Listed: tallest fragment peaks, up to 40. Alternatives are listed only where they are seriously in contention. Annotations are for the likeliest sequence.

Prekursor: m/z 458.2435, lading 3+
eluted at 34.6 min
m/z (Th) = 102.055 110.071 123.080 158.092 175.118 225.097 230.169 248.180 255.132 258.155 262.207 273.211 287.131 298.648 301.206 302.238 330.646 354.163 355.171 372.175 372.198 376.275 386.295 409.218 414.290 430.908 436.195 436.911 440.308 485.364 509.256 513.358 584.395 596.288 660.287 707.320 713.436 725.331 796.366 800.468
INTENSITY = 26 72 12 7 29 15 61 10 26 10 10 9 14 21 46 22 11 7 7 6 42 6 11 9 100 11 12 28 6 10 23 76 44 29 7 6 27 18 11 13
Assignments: 102.055 (Imm-E) | 110.071 (Imm-H) | 158.092 (y1-NH3) | 175.118 (y1) | 225.097 (internal SH) | 230.169 (tag ion) | 255.132 (y4-CH4SO++) | 258.155 (y2-CH4SO) | 273.211 (a1) | 287.131 (y4++) | 298.648 (y5-CH4SO++) | 301.206 (b1) | 330.646 (y5++) | 372.198 (y3-CH4SO) | 386.295 (a2) | 414.290 (b2) | 436.195 (y3) | 436.911 (p-CH4SO+++) | 485.364 (a3) | 509.256 (y4-CH4SO) | 513.358 (b3) | 584.395 (b4) | 596.288 (y5-CH4SO) | 660.287 (y5) | 713.436 (b5) | 725.331 (y6-CH4SO) | 796.366 (y7-CH4SO) | 800.468 (b6)
Peptide: (tmt)-ALVAESHNM(ox)R [firm, 99%]
PTMs: a TMT 6/10/11-plex tag on the N-terminus and oxidation on M9
Chemical formula: C54[13C]4H98N17[15N]O18S
Bond coverage: 8 of 9
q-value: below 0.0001
Protein: RNA polymerase-associated protein RTF1 homolog (Rtf1, A2AQ19)
Residues: 583-592

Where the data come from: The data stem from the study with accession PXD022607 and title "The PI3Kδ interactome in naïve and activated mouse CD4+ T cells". The sample material stems from Mus musculus. Recorded for this sample: material: CD4+ T cell blasts; extract: streptavidin affinity purification; mixed: p110δ-AviTag vs control pull-down, unstimulated vs TCR-stimulated. Protease for the digest: trypsin. For these measurements the instrument was Q Exactive Plus and fragmentation was done by HCD.